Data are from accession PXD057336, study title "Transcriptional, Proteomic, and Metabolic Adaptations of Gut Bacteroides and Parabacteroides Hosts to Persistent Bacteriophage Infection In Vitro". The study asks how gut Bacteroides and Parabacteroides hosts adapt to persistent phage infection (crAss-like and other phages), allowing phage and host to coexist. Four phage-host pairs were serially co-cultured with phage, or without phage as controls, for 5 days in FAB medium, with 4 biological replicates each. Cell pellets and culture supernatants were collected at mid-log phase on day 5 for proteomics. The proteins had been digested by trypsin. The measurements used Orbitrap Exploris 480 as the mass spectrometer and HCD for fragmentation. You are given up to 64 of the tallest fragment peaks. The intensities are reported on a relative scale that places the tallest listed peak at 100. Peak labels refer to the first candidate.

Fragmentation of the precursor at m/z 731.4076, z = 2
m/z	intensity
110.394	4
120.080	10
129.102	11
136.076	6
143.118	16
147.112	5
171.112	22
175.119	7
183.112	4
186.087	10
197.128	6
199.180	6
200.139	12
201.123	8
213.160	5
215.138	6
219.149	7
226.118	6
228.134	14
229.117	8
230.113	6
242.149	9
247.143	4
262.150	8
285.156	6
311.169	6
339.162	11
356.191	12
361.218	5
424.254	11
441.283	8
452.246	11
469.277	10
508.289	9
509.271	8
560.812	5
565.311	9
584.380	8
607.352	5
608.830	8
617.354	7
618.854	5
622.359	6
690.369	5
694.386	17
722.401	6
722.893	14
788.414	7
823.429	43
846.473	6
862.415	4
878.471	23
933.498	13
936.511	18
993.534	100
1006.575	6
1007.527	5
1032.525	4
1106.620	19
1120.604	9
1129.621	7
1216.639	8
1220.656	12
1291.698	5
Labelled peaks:
| m/z | ion |
|---|---|
| 175.119 | y1 |
| 262.150 | y2 |
| 361.218 | y3 |
| 508.289 | y4 |
| 607.352 | y5 |
| 694.386 | y6 |
| 823.429 | y7 |
| 936.511 | y8 |
| 993.534 | y9 |
| 1106.620 | y10 |
| 1220.656 | y11 |
| 1291.698 | y12 |
| 171.112 | b2 |
| 242.149 | b3 |
| 356.191 | b4 |
| 469.277 | b5 |
| 339.162 | b4-NH3 |
| 452.246 | b5-NH3 |
| 509.271 | b6-NH3 |
| 622.359 | b7-NH3 |
| 143.118 | a2 |
| 441.283 | a5 |
| 722.401 | precursor-H2O^2+ |
| 722.893 | precursor-NH3^2+ |
| 186.087 | int. AN |
| 200.139 | int. NL-CO |
| 219.149 | int. VF-CO |
| 228.134 | int. NL |
| 247.143 | int. VF |
| 285.156 | int. NLG |
| 120.080 | imm F |
Match: GLANLGIESVFVSR
Estimated probability: 99%
Modified residues: none; Chemical formula: C65H108N18O20; Calculated mass: 1460.7987 Da; Intensity explained: 65%; Cleavages seen: 12 of 13; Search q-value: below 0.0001; Measured neutral mass: 1460.801 Da